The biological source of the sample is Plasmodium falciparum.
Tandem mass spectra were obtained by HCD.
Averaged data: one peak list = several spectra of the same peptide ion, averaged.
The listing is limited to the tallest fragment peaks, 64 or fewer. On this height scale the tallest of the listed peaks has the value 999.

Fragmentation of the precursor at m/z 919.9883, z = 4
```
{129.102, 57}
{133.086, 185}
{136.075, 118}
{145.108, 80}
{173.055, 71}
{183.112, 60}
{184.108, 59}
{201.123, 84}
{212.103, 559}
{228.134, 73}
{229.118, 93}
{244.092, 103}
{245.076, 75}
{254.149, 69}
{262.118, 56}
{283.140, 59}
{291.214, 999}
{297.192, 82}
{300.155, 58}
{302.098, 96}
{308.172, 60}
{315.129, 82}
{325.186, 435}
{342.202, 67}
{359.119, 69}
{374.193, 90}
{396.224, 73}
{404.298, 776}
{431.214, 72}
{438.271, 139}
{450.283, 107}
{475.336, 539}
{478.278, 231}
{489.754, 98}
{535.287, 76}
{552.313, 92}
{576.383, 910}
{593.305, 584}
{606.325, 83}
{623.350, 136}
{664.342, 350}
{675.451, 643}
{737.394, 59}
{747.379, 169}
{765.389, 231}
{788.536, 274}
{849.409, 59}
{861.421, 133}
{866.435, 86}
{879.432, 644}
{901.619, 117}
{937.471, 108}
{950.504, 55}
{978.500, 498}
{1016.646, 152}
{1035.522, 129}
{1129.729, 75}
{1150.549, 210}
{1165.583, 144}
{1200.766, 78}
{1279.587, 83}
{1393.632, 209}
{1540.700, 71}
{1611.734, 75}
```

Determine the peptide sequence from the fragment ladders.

Precursor m/z = 919.9883, charge = 4+, neutral mass = 3675.924 Da.

y fragments, read from the C-terminus, starting with one water and one proton (19.018):
y1 291.214: +272.196 = K(+144.10)
y2 404.298: +113.084 = L/I
y3 475.336: +71.038 = A
y4 576.383: +101.047 = T
y5 675.451: +99.068 = V
y6 788.536: +113.085 = L/I
y7 901.619: +113.083 = L/I
y8 1016.646: +115.027 = D
y9 1129.729: +113.083 = L/I
y10 1200.766: +71.037 = A
Gap from the last y ion to MH+: 2476.17 = an open gap

b ions: N-terminus first, starting mass one proton (1.007):
b1 308.172: +307.165 = Y with the terminal +144.10
b3 478.278: +170.106 = possibly A + V, or G + L/I
b4 593.305: +115.027 = D
b5 664.342: +71.037 = A
b6 765.389: +101.047 = T
b7 879.432: +114.043 = N
b8 978.500: +99.068 = V
b9 1035.522: +57.022 = G
b10 1150.549: +115.027 = D
b11 1279.587: +129.038 = E
b 1393.632: +114.045 = maybe N, or G + G
b 1540.700: +147.068 = F
b 1611.734: +71.034 = A

Joining the ladders at b 1611.734 and y 1200.766: 865.44 = an open gap

Partial sequence: (itraq4)-Y<gap 170.106>DATNVGDE<gap 114.045>FA<gap 865.44>ALDLLVTALK(itraq4). Read L as L or I.

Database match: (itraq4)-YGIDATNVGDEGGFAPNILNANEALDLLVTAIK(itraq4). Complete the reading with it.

Gap 170.106 -> GI (170.106)
Gap 114.045 -> GG (114.043)
Gap 865.44 -> PNILNANE (865.429)
Total: 3675.924 Da calculated, 3675.924 Da from the precursor.

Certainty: secure, 99%
Fragment ions: 291.214 [y1] | 576.383 [y4] | 404.298 [y2] | 879.432 [b7] | 675.451 [y5] | 593.305 [b4] | 212.103 [internal PN] | 475.336 [y3] | 978.500 [b8] | 325.186 [internal PNI] | 664.342 [b5] | 788.536 [y6] | 478.278 [b3] | 765.389 [b6] | 1150.549 [b10] | 1393.632 [b13] | 747.379 [b6-H2O] | 1016.646 [y8] | 438.271 [internal PNIL] | 623.350 [internal PNILNA] | 861.421 [b7-H2O] | 1035.522 [b9] | 136.075 [Y immonium] | 901.619 [y7] | 450.283 [a3] | 244.092 [internal NE] | 302.098 [internal GDE] | 229.118 [internal ID] | 552.313 [internal PNILN] | 201.123 [internal VT] | 1279.587 [b11] | 315.129 [internal ANE] | 145.108 [whole tag] | 1200.766 [y10] | 1611.734 [b15] | 245.076 [internal DE] | 1129.729 [y9] | 396.224 [internal APNI] | 228.134 [internal NI] | 173.055 [internal GD] | 1540.700 [b14] | 359.119 [internal GDEG] | 342.202 [internal LDL] | 308.172 [b1] | 183.112 [internal VT-H2O] | 283.140 [internal APN] | 737.394 [a6] | 184.108 [internal PN-CO] | 300.155 [internal IDA] | 262.118 [internal GGF] | 950.504 [a8]